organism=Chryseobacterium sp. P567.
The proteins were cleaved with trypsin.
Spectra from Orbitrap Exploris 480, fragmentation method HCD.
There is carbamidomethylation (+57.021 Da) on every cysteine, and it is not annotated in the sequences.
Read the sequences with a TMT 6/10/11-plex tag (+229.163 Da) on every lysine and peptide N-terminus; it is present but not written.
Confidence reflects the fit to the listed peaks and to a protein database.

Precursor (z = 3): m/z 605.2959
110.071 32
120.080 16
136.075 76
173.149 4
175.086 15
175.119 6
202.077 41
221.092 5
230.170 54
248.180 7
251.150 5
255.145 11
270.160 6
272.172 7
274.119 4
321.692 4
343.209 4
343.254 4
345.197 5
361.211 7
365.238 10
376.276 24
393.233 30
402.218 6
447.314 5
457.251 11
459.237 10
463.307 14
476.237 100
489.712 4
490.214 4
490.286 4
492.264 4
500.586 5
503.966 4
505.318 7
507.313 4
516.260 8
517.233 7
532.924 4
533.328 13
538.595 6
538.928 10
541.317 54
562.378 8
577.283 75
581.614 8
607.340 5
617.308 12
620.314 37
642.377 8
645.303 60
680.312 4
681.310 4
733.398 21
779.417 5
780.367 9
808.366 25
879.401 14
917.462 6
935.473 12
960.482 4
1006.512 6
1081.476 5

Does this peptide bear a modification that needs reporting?
Yes, the peptide carries oxidation on W8.

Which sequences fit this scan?
GDGGEYAW(ox)IYNAPR, probability 90%

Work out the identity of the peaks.
y1 at 175.119; y2 at 272.172; y3 at 343.209; y4 at 457.251; y5 at 620.314; y6 at 733.398; y7 at 935.473; y8 at 1006.512; b2 at 402.218; b3 at 459.237; b4 at 516.260; b5 at 645.303; b6 at 808.366; b7 at 879.401; b8 at 1081.476; y2-NH3 at 255.145; a5 at 617.308; a6 at 780.367; imm. Y at 136.075; whole tag at 230.170

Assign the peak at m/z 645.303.
That's b5 at m/z 645.303, in other words the first 5 residues (GDGGE), charge 1+.

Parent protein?
TonB-dependent siderophore receptor (EU348_19685, A0A411DSC4, Chryseobacterium indologenes), residues 695 to 708.

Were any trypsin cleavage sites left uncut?
None.